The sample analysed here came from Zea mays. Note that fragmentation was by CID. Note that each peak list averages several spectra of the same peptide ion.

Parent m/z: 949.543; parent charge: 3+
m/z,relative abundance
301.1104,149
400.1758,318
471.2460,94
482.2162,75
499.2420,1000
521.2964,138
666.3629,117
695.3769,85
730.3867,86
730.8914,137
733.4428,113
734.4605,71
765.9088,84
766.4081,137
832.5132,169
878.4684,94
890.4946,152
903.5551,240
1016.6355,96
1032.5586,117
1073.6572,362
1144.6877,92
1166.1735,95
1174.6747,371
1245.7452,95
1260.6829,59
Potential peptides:
#1 DQGVVPPALVAAAAAGAAATAGIAVVLFNLK (0.90)
PTMs: none
Monoisotopic mass: 2845.6066 Da
Share of listed intensity explained: 76%
Order not fixed by the main ion series: D1-G3, P6-A14, A15-A19, V26-L27, F28-K31
Explained peaks: 301.1104: b3 | 400.1758: b4 | 471.2460: a5 | 482.2162: b5-NH3 | 499.2420: b5 | 521.2964: y4 | 733.4428: y6 | 832.5132: y7 | 903.5551: y8 | 1016.6355: y9 | 1073.6572: y10 | 1144.6877: y11 | 1166.1735: y26-NH3²⁺ | 1174.6747: y26²⁺ | 1245.7452: y12 | 1260.6829: b14